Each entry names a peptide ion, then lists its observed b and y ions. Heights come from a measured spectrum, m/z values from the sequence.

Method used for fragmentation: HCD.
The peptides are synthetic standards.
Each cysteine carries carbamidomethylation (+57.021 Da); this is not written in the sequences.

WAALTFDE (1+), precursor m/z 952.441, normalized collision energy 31
148.060,0.04 <y1>
258.124,0.43 <b2>
263.087,0.16 <y2>
329.161,1.00 <b3>
410.156,0.12 <y3>
442.245,0.08 <b4>
511.203,0.10 <y4>
543.293,0.04 <b5>
690.361,0.02 <b6>
805.388,0.04 <b7>

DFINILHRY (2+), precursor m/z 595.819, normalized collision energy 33
182.081,0.10 <y1>
263.103,0.55 <b2>
338.182,0.20 <y2>
351.208,0.02 <y5²⁺>
376.187,0.30 <b3>
408.230,0.12 <y6²⁺>
464.772,0.19 <y7²⁺>
475.241,0.42 <y3>
490.230,0.15 <b4>
505.283,0.03 <b8²⁺>
588.325,0.78 <y4>
603.314,0.09 <b5>
701.409,0.56 <y5>
815.452,1.00 <y6>
928.536,0.27 <y7>

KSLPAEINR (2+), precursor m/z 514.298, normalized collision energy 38
175.119,0.07 <y1>
216.134,0.05 <b2>
289.162,0.02 <y2>
329.218,0.05 <b3>
350.193,0.10 <y6²⁺>
402.246,0.07 <y3>
531.289,0.05 <y4>
602.326,0.11 <y5>
699.378,1.00 <y6>
812.462,0.16 <y7>
899.495,0.35 <y8>

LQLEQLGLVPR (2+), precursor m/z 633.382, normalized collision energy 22
175.119,0.02 <y1>
242.150,1.00 <b2>
272.172,0.89 <y2>
355.234,0.24 <b3>
371.240,0.37 <y3>
512.811,0.09 <y9²⁺>
541.346,0.51 <y5>
576.840,0.13 <y10²⁺>
612.335,0.11 <b5>
654.430,0.22 <y6>
725.419,0.20 <b6>
782.488,0.26 <y7>
895.525,0.19 <b8>
911.531,0.35 <y8>
994.593,0.34 <b9>
1024.615,0.91 <y9>

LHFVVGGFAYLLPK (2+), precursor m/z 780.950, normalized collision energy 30
147.113,0.06 <y1>
244.166,0.50 <y2>
251.150,1.00 <b2>
357.250,0.11 <y3>
398.219,0.72 <b3>
464.756,0.03 <b9²⁺>
470.334,0.03 <y4>
483.276,0.03 <y9²⁺>
497.287,0.22 <b4>
546.287,0.02 <b10²⁺>
596.355,0.15 <b5>
633.397,0.04 <y5>
653.377,0.03 <b6>
704.434,0.02 <y6>
710.398,0.03 <b7>
724.408,0.12 <y13²⁺>
851.503,0.01 <y7>
857.467,0.04 <b8>
908.524,0.06 <y8>
928.504,0.10 <b9>
965.545,0.25 <y9>
1064.614,0.23 <y10>
1091.567,0.12 <b10>
1163.682,0.19 <y11>
1204.651,0.12 <b11>
1310.751,0.32 <y12>
1317.735,0.07 <b12>

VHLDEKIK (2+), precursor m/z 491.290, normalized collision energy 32
147.113,0.20 <y1>
237.135,0.72 <b2>
260.197,0.07 <y2>
350.219,0.14 <b3>
388.292,0.06 <y3>
418.237,0.02 <b7²⁺>
441.756,1.00 <y7²⁺>
465.246,0.07 <b4>
517.334,0.14 <y4>
594.288,0.07 <b5>
632.361,0.21 <y5>
722.383,0.10 <b6>
745.445,0.75 <y6>
835.467,0.06 <b7>
882.504,0.04 <y7>

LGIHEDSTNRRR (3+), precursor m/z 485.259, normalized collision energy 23
171.113,0.06 <b2>
175.119,0.11 <y1>
284.197,0.04 <b3>
395.226,0.54 <y6²⁺>
421.256,0.13 <b4>
452.739,0.16 <y7²⁺>
517.260,0.41 <y8²⁺>
550.298,0.06 <b5>
585.790,1.00 <y9²⁺>
640.329,0.16 <b11²⁺>
642.332,0.16 <y10²⁺>
665.325,0.23 <b6>
670.843,0.26 <y11²⁺>

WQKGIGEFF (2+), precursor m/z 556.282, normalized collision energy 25
166.086,1.00 <y1>
313.155,0.98 <y2>
315.145,0.31 <b2>
400.208,0.12 <b7²⁺>
443.240,0.05 <b3>
473.743,0.34 <b8²⁺>
499.219,0.08 <y4>
500.262,0.05 <b4>
613.346,0.27 <b5>
669.324,0.14 <y6>
670.367,0.06 <b6>
797.419,0.80 <y7>
799.410,0.86 <b7>
925.478,0.31 <y8>
946.478,0.56 <b8>